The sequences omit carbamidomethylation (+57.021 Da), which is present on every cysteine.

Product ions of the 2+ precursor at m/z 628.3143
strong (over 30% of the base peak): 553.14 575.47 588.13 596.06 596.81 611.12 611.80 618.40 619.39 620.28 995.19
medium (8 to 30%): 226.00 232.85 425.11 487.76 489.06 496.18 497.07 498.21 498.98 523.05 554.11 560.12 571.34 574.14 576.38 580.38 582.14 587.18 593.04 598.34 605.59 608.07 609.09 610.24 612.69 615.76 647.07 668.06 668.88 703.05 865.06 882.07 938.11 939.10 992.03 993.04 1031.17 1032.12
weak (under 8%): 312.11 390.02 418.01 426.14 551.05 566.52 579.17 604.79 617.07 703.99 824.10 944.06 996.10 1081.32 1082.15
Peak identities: y2 +HR 312.11, y3 +I 425.11, y4 +A 496.18, y5 +G 553.14, y6 +D 668.06, y11 995.19, y11²⁺ 498.21, b6 489.06, b7 +V 588.13, b8 +D 703.05, b12 1081.32, a7 560.12, parent-H2O²⁺ 619.39, y5 M+1 554.11, b8 M+1 703.99, y11 M+1 996.10, b12 M+1 1082.15
ID: M(ox)LGGGGVDGAIHR - almost certain
PTMs: oxidation on M1 | Calculated monoisotopic mass: 1254.6139 Da | Precursor mass error: +0.1 ppm | Precursor neutral mass: 1254.614 Da | Order not shown by the fragments: M1-L2

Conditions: The digestion used trypsin. For these spectra the fragmentation method was CID. MS2 resolution: low (0.5 m/z tolerance).